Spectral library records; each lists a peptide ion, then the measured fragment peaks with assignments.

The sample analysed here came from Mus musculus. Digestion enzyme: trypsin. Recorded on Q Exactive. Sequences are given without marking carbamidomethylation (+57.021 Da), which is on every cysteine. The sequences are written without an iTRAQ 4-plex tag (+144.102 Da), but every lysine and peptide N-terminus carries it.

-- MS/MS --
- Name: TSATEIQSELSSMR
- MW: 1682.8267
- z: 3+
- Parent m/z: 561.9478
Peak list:
101.071 [11%] <imm Q>; 102.055 [10%] <imm E>; 110.071 [17%]; 120.081 [9%]; 136.076 [18%]; 145.108 [21%] <intact tag>
158.092 [12%] <y1-NH3>; 163.118 [7%]; 175.119 [44%] <y1>; 183.113 [8%] <int LS-H2O>; 197.129 [8%]; 201.124 [8%] <int LS>
217.082 [8%] <int SE>; 228.182 [9%]; 245.124 [7%]; 246.157 [10%] <b1>; 258.651 [6%]; 274.187 [6%]
278.150 [6%]; 289.133 [7%] <y2-NH3>; 291.215 [32%]; 292.178 [6%]; 301.199 [12%]; 348.237 [11%]
370.212 [16%]; 375.203 [9%]; 385.219 [6%]; 388.267 [8%]; 393.191 [10%] <y3>; 402.246 [16%]
404.226 [21%] <b3>; 404.298 [6%]; 411.260 [7%]; 429.237 [21%]; 460.288 [6%]; 461.249 [11%]
461.321 [6%]; 480.223 [38%] <y4>; 487.264 [36%] <b4-H2O>; 501.315 [27%]; 505.274 [18%] <b4>; 520.327 [7%]
540.817 [6%]; 542.321 [16%]; 554.815 [31%]; 588.831 [6%]; 590.291 [7%] <y10 2+>; 593.308 [43%] <y5>
606.322 [10%] <a5>; 612.345 [6%]; 616.306 [30%] <b5-H2O>; 630.358 [37%]; 634.317 [100%] <b5>; 673.361 [9%]
722.351 [18%] <y6>; 743.442 [13%]; 747.402 [18%] <b6>; 809.383 [58%] <y7>; 824.439 [12%]; 844.491 [6%]
919.432 [7%] <y8-H2O>; 920.414 [14%] <y8-NH3>; 937.441 [14%] <y8>; 977.536 [10%]
Match confidence: near certain

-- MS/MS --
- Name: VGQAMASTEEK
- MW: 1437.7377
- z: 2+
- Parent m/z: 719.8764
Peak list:
110.071 [13%]; 145.108 [72%] <intact tag>; 145.114 [9%]; 175.119 [17%]; 186.087 [5%] <int GQ>; 188.151 [5%]
216.145 [7%]; 216.182 [20%] <a1>; 228.183 [11%]; 230.197 [5%]; 244.178 [27%] <b1>; 246.193 [4%]
257.124 [9%] <int GQA>; 258.192 [10%]; 288.155 [5%]; 291.215 [100%] <y1>; 301.198 [8%] <b2>; 303.101 [4%]
318.226 [19%]; 320.171 [6%]; 331.173 [6%]; 344.205 [7%]; 345.225 [4%]; 348.166 [15%]
396.235 [4%]; 401.263 [32%] <a3>; 402.246 [26%] <y2-H2O>; 404.263 [4%]; 404.299 [5%]; 414.248 [11%]
420.258 [60%] <y2>; 429.258 [79%] <b3>; 432.257 [16%]; 433.217 [5%]; 472.301 [16%] <a4>; 473.248 [5%]
474.268 [5%]; 500.295 [74%] <b4>; 518.306 [4%]; 531.289 [15%] <y3-H2O>; 549.301 [25%] <y3>; 588.275 [8%]
600.348 [5%]; 603.341 [13%] <a5>; 631.336 [32%] <b5>; 650.348 [30%] <y4>; 701.406 [6%]; 702.375 [18%] <b6>
737.380 [44%] <y5>; 771.396 [8%] <b7-H2O>; 789.404 [7%] <b7>; 790.407 [8%] <y6-H2O>; 808.418 [41%] <y6>; 854.429 [4%]
921.449 [4%] <y7-H2O>; 939.458 [30%] <y7>; 1010.495 [29%] <y8>; 1121.532 [4%] <y9-NH3>; 1138.558 [5%] <y9>; 1178.555 [4%] <y10-NH3>
1195.575 [31%] <y10>; 1276.633 [4%]; 1277.623 [5%]; 1294.641 [23%]
Match confidence: near certain

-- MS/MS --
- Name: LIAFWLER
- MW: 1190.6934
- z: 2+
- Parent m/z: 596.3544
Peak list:
112.087 [2%] <imm R-NH3>; 120.081 [13%] <imm F>; 136.076 [2%]; 145.108 [25%] <intact tag>; 145.114 [6%]; 158.092 [6%] <y1-NH3>
159.092 [16%] <imm W>; 175.119 [48%] <y1>; 227.175 [3%]; 230.198 [14%] <a1>; 243.134 [4%] <int LE>; 258.193 [33%] <b1>
269.124 [6%]; 272.176 [3%] <int WL-CO>; 287.135 [7%] <y2-NH3>; 291.215 [4%]; 298.213 [5%]; 300.171 [4%] <int WL>
304.161 [5%] <y2>; 306.159 [3%] <int FW-CO>; 332.196 [4%] <int IAF>; 334.155 [7%] <int FW>; 343.282 [3%] <a2>; 364.707 [2%]
371.277 [12%] <b2>; 382.208 [2%]; 400.219 [8%] <y3-NH3>; 402.246 [2%]; 405.192 [11%] <int AFW>; 417.245 [5%] <y3>
417.285 [2%]; 418.280 [2%]; 429.213 [2%] <int WLE>; 442.315 [26%] <b3>; 445.281 [3%]; 446.273 [8%]
447.238 [3%] <int FWL>; 451.266 [6%]; 490.282 [3%]; 518.276 [7%] <int IAFW>; 545.342 [6%]; 561.388 [6%] <a4>
566.292 [2%]; 569.271 [3%]; 586.297 [7%] <y4-NH3>; 589.383 [18%] <b4>; 603.324 [14%] <y4>; 631.359 [3%]
659.387 [4%]; 667.342 [5%]; 728.406 [4%]; 731.473 [3%]; 733.368 [3%] <y5-NH3>; 746.415 [3%]
747.475 [4%]; 750.393 [28%] <y5>; 775.465 [5%] <b5>; 780.427 [4%]; 804.404 [2%] <y6-NH3>; 821.430 [59%] <y6>
927.494 [6%]; 934.514 [77%] <y7>; 1030.570 [2%]; 1047.598 [100%]
Match confidence: near certain

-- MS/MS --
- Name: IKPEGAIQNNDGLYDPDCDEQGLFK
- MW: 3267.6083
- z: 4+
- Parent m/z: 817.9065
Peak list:
101.071 [9%] <imm Q>; 120.081 [15%] <imm F>; 133.043 [11%] <imm C(cam)>; 136.076 [45%] <imm Y>; 145.108 [37%] <intact tag>; 175.119 [22%]
185.092 [15%] <int DP-CO>; 213.087 [35%] <int DP>; 228.182 [10%]; 258.193 [15%] <b1>; 276.065 [13%] <int DC>; 291.215 [100%] <y1>
301.199 [12%]; 373.116 [13%] <int PDC>; 386.289 [16%]; 405.258 [11%]; 407.258 [10%] <b5 2+>; 414.283 [20%]
418.224 [12%]; 428.778 [16%]; 434.199 [9%]; 438.283 [91%] <y2>; 442.776 [52%] <b6 2+>; 488.145 [31%] <int DPDC>
499.319 [23%] <b7 2+>; 528.327 [43%]; 530.391 [58%] <b2>; 551.368 [18%] <y3>; 552.301 [11%]; 559.294 [10%]
563.348 [29%] <b8 2+>; 607.297 [15%]; 608.389 [66%] <y4>; 620.370 [16%] <b9 2+>; 645.351 [14%]; 651.371 [12%]
663.396 [22%]; 691.390 [38%]; 706.362 [10%]; 708.418 [22%]; 719.423 [22%] <y5-NH3>; 726.391 [14%] <b11-NH3 2+>
734.905 [15%] <b11 2+>; 736.452 [14%] <y5>; 754.903 [21%] <b12-NH3 2+>; 756.485 [14%] <b4>; 763.415 [23%] <b12 2+>; 813.508 [14%] <b5>
847.480 [10%] <y6-H2O>; 856.550 [17%] <a6>; 865.493 [10%] <y6>; 879.363 [15%]; 884.546 [59%] <b6>; 905.459 [19%]
980.521 [10%] <y7>; 992.446 [10%]; 997.630 [39%] <b7>; 1029.624 [10%]; 1106.491 [17%]; 1125.689 [15%] <b8>
1219.575 [9%]; 1352.626 [9%] <y10>; 1379.603 [16%]; 1492.682 [13%]
Match confidence: near certain

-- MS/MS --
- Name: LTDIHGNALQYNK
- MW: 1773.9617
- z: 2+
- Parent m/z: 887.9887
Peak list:
110.071 [11%] <imm H>; 136.075 [3%] <imm Y>; 138.055 [4%]; 143.102 [3%]; 145.108 [25%] <intact tag>; 172.071 [3%] <int GN>
175.119 [9%]; 178.213 [3%]; 195.087 [5%] <int HG>; 228.182 [7%]; 230.198 [7%] <a1>; 243.109 [5%] <int GNA>
251.150 [4%] <int IH>; 258.193 [12%] <b1>; 291.118 [3%]; 291.215 [29%] <y1>; 309.129 [4%] <int HGN>; 311.171 [3%]
356.109 [4%]; 359.241 [6%] <b2>; 362.251 [3%]; 380.167 [5%] <int HGNA>; 388.232 [8%] <y2-NH3>; 404.299 [5%]
405.258 [20%] <y2>; 418.139 [3%]; 418.226 [3%]; 419.273 [4%]; 430.242 [3%]; 443.274 [4%]
448.238 [3%] <b7 2+>; 455.272 [3%]; 456.257 [6%] <b3-H2O>; 474.268 [100%] <b3>; 476.223 [3%]; 483.758 [4%] <b8 2+>
484.302 [5%]; 486.305 [5%]; 493.250 [7%]; 522.302 [3%]; 532.358 [3%]; 546.283 [6%]
559.356 [3%] <a4>; 568.320 [20%] <y3>; 587.352 [19%] <b4>; 621.311 [5%]; 647.333 [4%]; 675.325 [18%]
678.370 [4%] <y4-H2O>; 679.353 [10%] <y4-NH3>; 696.379 [6%] <y4>; 709.327 [4%]; 724.413 [3%] <b5>; 774.395 [3%]
809.466 [7%] <y5>; 870.439 [3%]; 880.503 [5%] <y6>; 895.473 [6%] <b7>; 966.514 [6%] <b8>; 977.524 [3%] <y7-NH3>
994.547 [3%] <y7>; 1034.543 [3%] <y8-NH3>; 1051.566 [10%] <y8>; 1188.620 [5%] <y9>
Match confidence: near certain